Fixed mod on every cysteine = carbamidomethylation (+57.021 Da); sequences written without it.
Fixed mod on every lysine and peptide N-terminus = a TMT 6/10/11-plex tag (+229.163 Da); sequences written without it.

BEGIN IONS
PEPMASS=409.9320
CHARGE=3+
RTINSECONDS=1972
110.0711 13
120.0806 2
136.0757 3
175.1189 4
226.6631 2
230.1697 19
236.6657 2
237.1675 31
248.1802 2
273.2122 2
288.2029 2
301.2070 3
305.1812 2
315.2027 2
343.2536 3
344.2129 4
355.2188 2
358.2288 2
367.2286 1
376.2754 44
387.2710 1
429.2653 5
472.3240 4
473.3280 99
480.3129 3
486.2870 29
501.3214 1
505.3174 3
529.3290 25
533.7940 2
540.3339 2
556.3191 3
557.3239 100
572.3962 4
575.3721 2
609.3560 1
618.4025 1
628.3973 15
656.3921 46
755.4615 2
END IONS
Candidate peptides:
  AGAGAVVPK - 99%
Mods: only the fixed ones
Elemental formula: C50[13C]8H100N12[15N]2O14
Calculated mass: 1226.7753 Da
Error: -0.9 ppm
Bond coverage: 8 of 8
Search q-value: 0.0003
Protein: NADH dehydrogenase [ubiquinone] iron-sulfur protein 7, mitochondrial (Ndufs7, Q9DC70)
Residues: 54-62
Residues whose order the peaks leave open: none
Peak annotations:
cleaved tag	230.1697
y2 2+	237.1675
a1	273.2122
b1	301.2070
b2	358.2288
y1	376.2754
b3	429.2653
y2	473.3280
b4	486.2870
a5	529.3290
b5	557.3239
y3	572.3962
a6	628.3973
b6	656.3921
b7	755.4615

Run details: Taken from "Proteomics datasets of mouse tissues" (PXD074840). The sample analysed here came from Mus musculus. Sample details: strain: C57BL/6N; sex: male and female mixed in TMT set. Enzyme used for proteolysis: trypsin. Instrument and fragmentation method: Orbitrap Exploris 240, HCD.